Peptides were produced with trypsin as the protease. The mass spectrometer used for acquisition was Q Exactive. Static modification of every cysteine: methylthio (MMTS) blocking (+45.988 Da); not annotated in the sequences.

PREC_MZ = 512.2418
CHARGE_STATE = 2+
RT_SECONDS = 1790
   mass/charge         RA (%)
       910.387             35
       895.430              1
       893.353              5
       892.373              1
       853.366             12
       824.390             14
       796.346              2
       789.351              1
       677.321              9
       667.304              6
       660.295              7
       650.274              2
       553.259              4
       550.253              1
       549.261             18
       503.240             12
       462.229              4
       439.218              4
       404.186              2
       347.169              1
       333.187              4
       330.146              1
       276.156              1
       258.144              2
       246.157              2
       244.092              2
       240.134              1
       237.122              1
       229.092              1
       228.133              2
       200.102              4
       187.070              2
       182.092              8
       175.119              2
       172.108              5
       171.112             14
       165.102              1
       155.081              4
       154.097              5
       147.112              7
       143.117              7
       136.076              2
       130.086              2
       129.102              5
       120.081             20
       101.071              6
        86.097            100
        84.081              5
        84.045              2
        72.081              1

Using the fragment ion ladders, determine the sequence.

Precursor m/z 512.2418, charge 2+, neutral mass 1022.469 Da.

y ladder (C-terminus first), start = water + proton (19.018):
y1 147.112: +128.094 = K
y2 276.156: +129.044 = E
y3 439.218: +163.062 = Y
y4 553.259: +114.041 = N
y5 667.304: +114.045 = N
y6 796.346: +129.042 = E
y7 853.366: +57.020 = G
y8 910.387: +57.021 = G
Gap from the last y ion to MH+: 113.09 = L/I

b ladder, read from the N-terminal end, beginning with a proton (1.007):
b2 171.112: +170.105 = a mass that would fit A + V, or G + L/I
b3 228.133: +57.021 = G

The assignment is LGGENNYEK, and calculation gives its mass as 1022.467 Da. Note that the steps do not separate L from I.

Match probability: 99%
Labelled peaks:
m/z 147.11: y1
m/z 276.16: y2
m/z 439.22: y3
m/z 553.26: y4
m/z 667.30: y5
m/z 796.35: y6
m/z 853.37: y7
m/z 910.39: y8
m/z 171.11: b2
m/z 228.13: b3
m/z 129.10: y1-H2O
m/z 130.09: y1-NH3
m/z 258.14: y2-H2O
m/z 650.27: y5-NH3
m/z 892.37: y8-H2O
m/z 893.35: y8-NH3
m/z 143.12: a2
m/z 187.07: int. GE
m/z 229.09: int. NN
m/z 244.09: int. EN
m/z 84.05: E-H2O immonium
m/z 84.08: K-NH3 immonium
m/z 86.10: L/I immonium
m/z 136.08: Y immonium